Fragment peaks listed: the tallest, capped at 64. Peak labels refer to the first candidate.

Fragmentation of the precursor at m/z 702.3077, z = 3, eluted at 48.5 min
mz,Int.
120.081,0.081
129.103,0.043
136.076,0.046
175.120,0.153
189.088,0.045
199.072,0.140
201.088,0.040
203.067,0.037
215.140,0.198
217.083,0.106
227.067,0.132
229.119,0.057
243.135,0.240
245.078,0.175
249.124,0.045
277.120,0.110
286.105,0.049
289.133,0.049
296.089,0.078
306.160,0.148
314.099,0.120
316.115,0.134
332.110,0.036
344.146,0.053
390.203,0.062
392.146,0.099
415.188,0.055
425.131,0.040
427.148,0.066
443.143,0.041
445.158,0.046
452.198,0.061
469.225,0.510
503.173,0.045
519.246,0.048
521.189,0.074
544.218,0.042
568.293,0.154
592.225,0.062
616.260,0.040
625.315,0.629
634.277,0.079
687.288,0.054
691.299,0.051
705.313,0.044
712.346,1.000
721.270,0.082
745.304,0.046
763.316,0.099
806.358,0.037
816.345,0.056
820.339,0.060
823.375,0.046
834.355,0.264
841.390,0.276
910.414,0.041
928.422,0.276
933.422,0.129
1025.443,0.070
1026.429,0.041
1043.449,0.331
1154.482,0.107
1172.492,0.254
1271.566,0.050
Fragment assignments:
ion	m/z
y1 +R	175.120
y2 +M	306.160
y3 +Y	469.225
y4 +V	568.293
y5 +G	625.315
y6 +S	712.346
y7 +E	841.390
y8 +S	928.422
y9 +D	1043.449
y10 +E	1172.492
y11 +V	1271.566
b2 +LE	243.135
b3 +F	390.203
b4 +E	519.246
b5 +D	634.277
b6 +E	763.316
b7 +A	834.355
b8 +V	933.422
y2-NH3	289.133
y3-NH3	452.198
y7-H2O	823.375
y8-H2O	910.414
y9-H2O	1025.443
y9-NH3	1026.429
y10-H2O	1154.482
b5-H2O	616.260
b6-H2O	745.304
b7-H2O	816.345
a2	215.140
a7	806.358
SE-CO internal	189.088
SE-H2O internal	199.072
EA internal	201.088
DS internal	203.067
SE internal	217.083
ED-H2O internal	227.067
VE internal	229.119
ED internal	245.078
EF-CO internal	249.124
EF internal	277.120
EDS-H2O internal	314.099
DEA internal	316.115
EDS internal	332.110
VED internal	344.146
FED internal	392.146
EDEA internal	445.158
EFED internal	521.189
imm. F	120.081
imm. Y	136.076
Proposed sequence: LEFEDEAVEDSESGVYMR
ID confidence: 99%
Mods: none
Intensity explained: 90%
Bond coverage: 16 of 17
From protein: 5'-AMP-activated protein kinase subunit gamma-2 (PRKAG2, Q9UGJ0)
Protein's organism: Homo sapiens
Precursor neutral mass: 2103.901 Da

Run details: The sample is from Homo sapiens. For digestion, trypsin was used. Precursor fragmentation: HCD.